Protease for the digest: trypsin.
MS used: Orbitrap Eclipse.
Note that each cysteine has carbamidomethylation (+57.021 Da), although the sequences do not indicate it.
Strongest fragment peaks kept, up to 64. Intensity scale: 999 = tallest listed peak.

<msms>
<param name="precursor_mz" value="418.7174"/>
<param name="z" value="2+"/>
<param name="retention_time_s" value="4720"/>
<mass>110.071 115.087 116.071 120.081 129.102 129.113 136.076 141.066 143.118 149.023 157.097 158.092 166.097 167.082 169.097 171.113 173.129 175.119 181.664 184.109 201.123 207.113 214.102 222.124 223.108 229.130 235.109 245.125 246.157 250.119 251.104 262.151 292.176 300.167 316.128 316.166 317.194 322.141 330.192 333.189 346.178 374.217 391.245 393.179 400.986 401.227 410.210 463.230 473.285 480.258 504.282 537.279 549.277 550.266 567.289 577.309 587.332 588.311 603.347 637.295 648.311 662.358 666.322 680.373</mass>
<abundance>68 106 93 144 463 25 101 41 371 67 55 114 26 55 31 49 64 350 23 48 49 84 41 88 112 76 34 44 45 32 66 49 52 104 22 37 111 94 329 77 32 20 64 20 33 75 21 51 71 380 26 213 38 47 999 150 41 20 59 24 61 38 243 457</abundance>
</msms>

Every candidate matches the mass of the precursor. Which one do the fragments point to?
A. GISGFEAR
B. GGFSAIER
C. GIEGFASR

C: GIEGFASR.

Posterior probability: 0.90
Competing matches: GLEGFASR 0.10
Assigned peaks (best match):
mz,ion
175.119,y1
262.151,y2
333.189,y3
480.258,y4
537.279,y5
666.322,y6
171.113,b2
158.092,y1-17
245.125,y2-17
316.166,y3-17
463.230,y4-17
648.311,y6-18
143.118,a2
120.081,immonium F
129.113,immonium R